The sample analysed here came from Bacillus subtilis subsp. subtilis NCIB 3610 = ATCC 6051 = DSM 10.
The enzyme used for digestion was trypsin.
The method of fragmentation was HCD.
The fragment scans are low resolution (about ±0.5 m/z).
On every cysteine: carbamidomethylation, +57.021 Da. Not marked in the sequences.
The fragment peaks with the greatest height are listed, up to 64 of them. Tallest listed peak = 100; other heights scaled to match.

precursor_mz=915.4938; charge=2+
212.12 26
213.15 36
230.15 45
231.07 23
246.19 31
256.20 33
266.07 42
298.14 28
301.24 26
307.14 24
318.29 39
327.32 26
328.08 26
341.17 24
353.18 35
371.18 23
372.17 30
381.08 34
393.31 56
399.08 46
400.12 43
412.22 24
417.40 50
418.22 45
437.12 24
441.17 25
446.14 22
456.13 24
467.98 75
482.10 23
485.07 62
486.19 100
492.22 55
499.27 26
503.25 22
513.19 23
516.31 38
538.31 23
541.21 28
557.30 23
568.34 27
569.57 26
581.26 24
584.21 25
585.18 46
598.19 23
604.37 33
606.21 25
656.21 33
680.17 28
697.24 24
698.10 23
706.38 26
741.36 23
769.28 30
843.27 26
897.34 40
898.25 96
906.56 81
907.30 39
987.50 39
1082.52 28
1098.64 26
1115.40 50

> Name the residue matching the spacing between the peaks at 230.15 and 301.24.
The distance between the peaks is 71.09, which fits the residue mass of alanine (A), 71.04.

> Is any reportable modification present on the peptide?
No, none to report.

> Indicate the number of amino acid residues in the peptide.
17 residues.

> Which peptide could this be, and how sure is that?
QTASDVIQSGHTIVFVK
Probability correct: 99%
Runners-up: none found

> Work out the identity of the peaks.
b2-H2O (212.12), b2-NH3 (213.15), b2 (230.15), y2 (246.19), b3 (301.24), b4-NH3 (371.18), y3 (393.31), b5-NH3 (486.19), y4 (492.22), b5 (503.25), b6-H2O (584.21), b6-NH3 (585.18), b7-H2O (697.24), y6 (706.38), b8 or y7 (843.27), precursor-H2O++ (906.56), precursor-NH3++ (907.30), y9 (987.50), y10-NH3 (1098.64), y10 (1115.40)

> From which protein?
Zinc-transporting ATPase (zosA, O31688), residues 435 to 451.

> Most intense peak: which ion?
Identity of m/z 486.19: b5-NH3 - the first 5 residues (QTASD), charge 1+ after loss of ammonia.

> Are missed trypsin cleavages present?
Zero.

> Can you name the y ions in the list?
y2, y3, y4, y6, y9 and y10.